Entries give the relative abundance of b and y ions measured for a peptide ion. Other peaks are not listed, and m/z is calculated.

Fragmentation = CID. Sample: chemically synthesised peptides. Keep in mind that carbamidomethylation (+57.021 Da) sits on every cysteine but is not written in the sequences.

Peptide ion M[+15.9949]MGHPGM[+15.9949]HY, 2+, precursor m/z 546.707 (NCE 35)
182.08|2 y1
262.10|5 y4++
279.08|12 b2
285.61|2 b5++
310.63|2 y5++
319.14|7 y2
336.10|7 b3
379.16|8 y6++
387.64|2 b7++
407.67|9 y7++
456.17|53 b8++
466.18|6 y3
473.16|65 b4
620.25|100 y5
627.24|3 b6
757.31|5 y6
774.27|5 b7
814.33|29 y7
911.33|4 b8

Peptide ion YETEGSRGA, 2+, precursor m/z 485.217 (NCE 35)
293.11|58 b2
303.18|2 y3
339.16|6 y7++
390.21|2 y4
394.16|7 b3
403.69|1 y8++
412.18|2 b7++
440.69|11 b8++
447.23|28 y5
523.20|6 b4
576.27|11 y6
677.32|100 y7
806.36|2 y8
823.36|4 b7

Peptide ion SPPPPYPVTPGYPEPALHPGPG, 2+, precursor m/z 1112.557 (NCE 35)
745.40|2 y8
793.40|1 y16++
923.46|4 y18++
936.48|2 b9
949.48|3 b18++
971.49|6 y10
1020.51|100 y20++
1069.04|4 y21++
1253.62|1 b12
1288.63|5 y13
1389.68|2 y14
1479.72|1 b14
1576.77|1 b15
1585.80|4 y16
1897.95|1 b18

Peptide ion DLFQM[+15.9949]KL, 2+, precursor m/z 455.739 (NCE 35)
132.10|2 y1
229.12|38 b2
260.20|6 y2
268.15|1 y4++
341.68|43 y5++
376.19|26 b3
390.19|26 b6++
398.23|10 y6++
407.23|17 y3
504.25|4 b4
535.29|32 y4
651.28|7 b5
682.36|100 y5
779.38|22 b6

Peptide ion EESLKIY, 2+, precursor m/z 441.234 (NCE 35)
182.08|71 y1
259.09|5 b2
295.17|14 y2
312.19|5 y5++
423.26|100 y3
459.21|3 b4
536.34|2 y4
623.38|15 y5
700.39|3 b6

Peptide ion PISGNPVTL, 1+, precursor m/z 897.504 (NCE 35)
298.18|14 b3
355.20|6 b4
429.27|49 y4
469.24|96 b5
543.31|6 y5
566.29|15 b6
600.34|4 y6
665.36|77 b7
687.37|20 y7
766.41|100 b8
800.45|5 y8

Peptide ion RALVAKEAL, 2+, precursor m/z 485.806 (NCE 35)
203.14|8 y2
228.15|1 b2
320.22|3 b6++
332.18|3 y3
341.23|8 b3
384.74|66 b7++
420.26|100 b8++
440.30|38 b4
460.28|6 y4
511.34|71 b5
531.31|6 y5
630.38|1 y6
639.43|62 b6
768.47|20 b7
814.50|2 y8
839.51|2 b8

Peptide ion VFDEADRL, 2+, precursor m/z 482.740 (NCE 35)
247.14|30 b2
288.20|4 y2
359.67|2 y6++
362.17|12 b3
403.23|11 y3
417.19|10 b7++
433.21|11 y7++
474.27|24 y4
491.21|3 b4
562.25|4 b5
603.31|16 y5
677.28|1 b6
718.34|100 y6
833.38|3 b7
865.41|7 y7

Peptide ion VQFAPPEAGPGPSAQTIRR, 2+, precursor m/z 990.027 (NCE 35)
375.20|13 b3
444.30|2 y3
446.24|3 b4
541.81|5 y10++
570.32|10 y11++
605.84|60 y12++
640.35|3 b6
670.36|8 y13++
673.41|3 y5
718.88|6 y14++
744.45|5 y6
767.41|100 y15++
769.39|10 b7
802.93|27 y16++
831.48|3 y7
840.43|13 b8
876.46|27 y17++
897.45|22 b9
902.97|6 b18++
928.53|14 y8
940.49|5 y18++
1051.52|2 b11
1082.61|10 y10
1139.63|11 y11
1210.67|25 y12
1306.64|3 b14
1339.71|3 y13
1436.76|3 y14
1533.81|19 y15
1804.93|25 b18

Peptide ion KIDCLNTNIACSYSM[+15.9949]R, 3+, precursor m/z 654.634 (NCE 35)
322.15|4 y2
330.14|3 y5++
357.21|2 b3
372.69|2 b6++
409.19|29 y3
410.16|40 y6++
423.21|2 b7++
445.68|33 y7++
480.23|12 b8++
502.22|10 y8++
517.24|4 b4
536.78|77 b9++
559.24|2 y9++
572.25|70 y4
609.77|8 y10++
630.33|8 b5
659.28|16 y5
666.79|4 y11++
695.83|18 b12++
723.33|3 y12++
744.37|4 b6
777.36|22 b13++
803.34|4 y13++
819.31|100 y6
820.87|31 b14++
845.42|4 b7
860.86|2 y14++
890.35|79 y7
894.39|9 b15++
917.40|2 y15++
959.46|22 b8
1003.43|6 y8
1072.55|21 b9
1143.58|16 b10

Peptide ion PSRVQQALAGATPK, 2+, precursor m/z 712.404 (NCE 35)
244.17|33 y2
341.19|3 b3
345.21|9 y3
384.21|3 b7++
440.26|5 b4
440.75|5 b8++
473.27|12 y5
476.27|5 b9++
504.78|6 b10++
540.30|9 b11++
542.31|3 y11++
544.31|15 y6
568.32|9 b5
590.83|11 b12++
620.36|6 y12++
639.35|9 b13++
657.39|6 y7
663.88|6 y13++
696.38|9 b6
728.43|3 y8
767.42|8 b7
856.49|3 y9
880.50|23 b8
951.54|27 b9
984.55|5 y10
1008.56|8 b10
1079.60|32 b11
1083.62|8 y11
1180.64|100 b12
1277.70|3 b13

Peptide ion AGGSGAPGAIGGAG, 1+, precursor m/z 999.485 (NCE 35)
555.25|1 b8
599.31|100 y8
626.29|9 b9
670.35|4 y9
727.37|4 y10
739.37|31 b10
796.39|8 b11
814.41|2 y11
853.42|8 b12
871.43|5 y12
924.45|30 b13

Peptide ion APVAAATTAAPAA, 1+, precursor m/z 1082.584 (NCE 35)
339.20|1 b4
410.24|3 b5
481.28|3 b6
582.32|4 b7
673.35|2 y8
683.37|8 b8
754.41|29 b9
825.45|100 b10
993.54|11 b12